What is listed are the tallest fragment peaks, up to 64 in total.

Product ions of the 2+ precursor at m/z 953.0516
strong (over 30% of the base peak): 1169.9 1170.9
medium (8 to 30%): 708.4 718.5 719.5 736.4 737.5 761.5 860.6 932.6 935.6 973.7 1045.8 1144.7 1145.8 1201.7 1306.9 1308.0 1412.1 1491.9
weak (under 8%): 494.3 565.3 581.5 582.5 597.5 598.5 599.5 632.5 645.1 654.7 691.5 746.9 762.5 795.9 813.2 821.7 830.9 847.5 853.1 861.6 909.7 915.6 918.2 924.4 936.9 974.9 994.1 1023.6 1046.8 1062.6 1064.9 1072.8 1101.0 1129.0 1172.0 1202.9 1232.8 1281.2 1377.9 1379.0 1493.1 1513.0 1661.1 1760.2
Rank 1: SLNVNAHPVIVGPITFVK, very strong, 99%
Modifications: none
Theoretical neutral mass: 1904.0884 Da
Mass error: +0.1 ppm
Share of listed intensity explained: 78%
Backbone bonds with an ion: 13 of 17
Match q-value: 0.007
Species: Staphylococcus aureus
Termini: one end was not made by the enzyme
Interpreted peaks:
* 494.3 = y4
* 581.5 = b6-H2O
* 599.5 = b6
* 708.4 = a7
* 718.5 = b7-H2O
* 736.4 = b7
* 737.5 = b7 isotope
* 761.5 = y7
* 762.5 = y7 isotope
* 853.1 = y16++
* 860.6 = y8
* 861.6 = y8 isotope
* 909.7 = y17++
* 915.6 = b9-NH3
* 932.6 = b9
* 973.7 = y9
* 974.9 = y9 isotope
* 1045.8 = b10
* 1046.8 = b10 isotope
* 1072.8 = y10
* 1144.7 = b11
* 1145.8 = b11 isotope
* 1169.9 = y11
* 1170.9 = y11 isotope
* 1201.7 = b12
* 1202.9 = b12 isotope
* 1306.9 = y12
* 1308.0 = y12 isotope
* 1377.9 = y13
* 1379.0 = y13 isotope
* 1412.1 = b14
* 1491.9 = y14
* 1493.1 = y14 isotope
* 1513.0 = b15

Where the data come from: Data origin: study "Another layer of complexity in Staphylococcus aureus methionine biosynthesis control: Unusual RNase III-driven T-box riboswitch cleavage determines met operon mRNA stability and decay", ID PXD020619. Material from Staphylococcus aureus subsp. aureus str. Newman was analysed. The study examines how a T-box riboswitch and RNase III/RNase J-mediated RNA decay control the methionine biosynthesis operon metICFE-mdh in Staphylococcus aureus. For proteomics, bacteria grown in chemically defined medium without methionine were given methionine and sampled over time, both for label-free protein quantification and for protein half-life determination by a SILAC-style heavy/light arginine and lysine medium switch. The sample: strain: Newman; material: cells; medium: chemically defined medium without methionine; treatment: methionine addition after methionine deprivation; dose: 10 mM methionine. Protease used: trypsin. Fragment masses are of low resolution, good to about 0.5 m/z.